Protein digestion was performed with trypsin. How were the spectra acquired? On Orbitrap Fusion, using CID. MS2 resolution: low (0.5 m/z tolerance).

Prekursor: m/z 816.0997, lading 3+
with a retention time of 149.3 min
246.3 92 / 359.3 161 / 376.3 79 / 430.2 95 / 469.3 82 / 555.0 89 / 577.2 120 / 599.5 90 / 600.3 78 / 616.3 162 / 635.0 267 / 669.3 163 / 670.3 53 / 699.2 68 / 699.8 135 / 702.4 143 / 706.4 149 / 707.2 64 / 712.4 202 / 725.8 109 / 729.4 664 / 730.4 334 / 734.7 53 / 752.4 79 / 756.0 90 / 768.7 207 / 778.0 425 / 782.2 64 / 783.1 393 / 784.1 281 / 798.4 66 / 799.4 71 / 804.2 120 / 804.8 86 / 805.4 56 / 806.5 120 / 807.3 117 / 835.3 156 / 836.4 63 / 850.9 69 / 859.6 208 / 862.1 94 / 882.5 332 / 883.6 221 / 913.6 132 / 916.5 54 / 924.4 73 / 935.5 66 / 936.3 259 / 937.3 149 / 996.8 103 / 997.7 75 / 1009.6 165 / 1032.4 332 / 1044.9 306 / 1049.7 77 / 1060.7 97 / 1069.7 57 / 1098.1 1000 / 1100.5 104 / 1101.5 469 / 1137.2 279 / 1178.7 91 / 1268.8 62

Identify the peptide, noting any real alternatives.
[TMT6plex]-TWVLPQDQAELTEEFALAR (confident)

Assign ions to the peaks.
359.3 [y3], 430.2 [y4], 577.2 [y5], 616.3 [b3], 635.0 [b9++], 699.8 [b10++], 706.4 [y6], 707.2 [y6 isotope], 729.4 [b4], 730.4 [b4 isotope], 756.0 [b11++], 798.4 [a5], 806.5 [b12++], 835.3 [y7], 836.4 [y7 isotope], 859.6 [y15++], 862.1 [b13-H2O++], 935.5 [b14++], 936.3 [y8], 937.3 [y8 isotope], 1044.9 [b16++], 1069.7 [b7], 1101.5 [b17++], 1178.7 [y10], 1268.8 [b9]

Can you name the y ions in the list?
y3, y4, y5, y6, y7, y8, y10 and y15.

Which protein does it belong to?
Tubulin polyglutamylase TTLL6 (PAPYR_2728, A0ABQ8UNX8), residues 15 to 33.

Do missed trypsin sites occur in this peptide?
It has none.

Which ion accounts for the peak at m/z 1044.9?
The peak at m/z 1044.9 is the ion b16++, which here means the first 16 residues (TWVLPQDQAELTEEFA), charge 2+.